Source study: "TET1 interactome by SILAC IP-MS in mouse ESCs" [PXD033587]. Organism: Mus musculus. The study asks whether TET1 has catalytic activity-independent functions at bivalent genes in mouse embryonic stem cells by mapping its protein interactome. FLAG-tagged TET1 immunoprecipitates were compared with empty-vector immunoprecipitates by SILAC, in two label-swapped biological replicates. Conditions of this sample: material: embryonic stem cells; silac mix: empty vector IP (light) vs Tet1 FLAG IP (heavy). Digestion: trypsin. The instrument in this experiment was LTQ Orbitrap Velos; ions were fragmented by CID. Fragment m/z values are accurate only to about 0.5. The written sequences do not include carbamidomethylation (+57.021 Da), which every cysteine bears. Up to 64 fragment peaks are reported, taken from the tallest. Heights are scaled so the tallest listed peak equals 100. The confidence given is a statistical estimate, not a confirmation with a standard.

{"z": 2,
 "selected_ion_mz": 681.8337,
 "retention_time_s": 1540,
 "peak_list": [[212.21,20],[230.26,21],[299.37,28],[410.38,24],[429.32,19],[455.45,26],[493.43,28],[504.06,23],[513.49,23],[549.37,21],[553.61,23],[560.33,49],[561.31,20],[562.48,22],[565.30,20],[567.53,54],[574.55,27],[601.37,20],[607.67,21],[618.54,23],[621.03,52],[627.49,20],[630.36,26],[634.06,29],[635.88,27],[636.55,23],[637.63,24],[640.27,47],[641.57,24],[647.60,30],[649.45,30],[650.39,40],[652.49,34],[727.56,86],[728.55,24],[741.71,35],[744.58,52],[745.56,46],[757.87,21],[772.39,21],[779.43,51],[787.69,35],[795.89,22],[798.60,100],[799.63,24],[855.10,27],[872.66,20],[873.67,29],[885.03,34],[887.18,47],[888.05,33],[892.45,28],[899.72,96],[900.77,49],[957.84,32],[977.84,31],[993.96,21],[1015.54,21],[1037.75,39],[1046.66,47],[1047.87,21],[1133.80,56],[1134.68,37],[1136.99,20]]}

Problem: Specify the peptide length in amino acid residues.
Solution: Length: 12 residues.

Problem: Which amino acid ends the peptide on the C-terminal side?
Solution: Lysine, i.e. K.

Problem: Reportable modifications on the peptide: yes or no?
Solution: Yes, namely a heavy SILAC label on K12.

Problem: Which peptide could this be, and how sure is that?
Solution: {"NDSFTACIELGK(+8)": "near certain, 99%"}

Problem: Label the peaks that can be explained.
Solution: 212.21 is b2-H2O or y2 | 230.26 is b2 | 565.30 is b5 | 567.53 is y5 | 636.55 is b6 | 727.56 is y6 | 728.55 is y6 13C | 779.43 is b7-NH3 | 798.60 is y7 | 799.63 is y7 13C | 892.45 is b8-NH3 | 899.72 is y8 | 900.77 is y8 13C | 1046.66 is y9 | 1133.80 is y10 | 1134.68 is y10 13C

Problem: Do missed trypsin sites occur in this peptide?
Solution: There are none.

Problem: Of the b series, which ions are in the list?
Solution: b2, b5 and b6.

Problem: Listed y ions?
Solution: y5, y6, y7, y8, y9 and y10.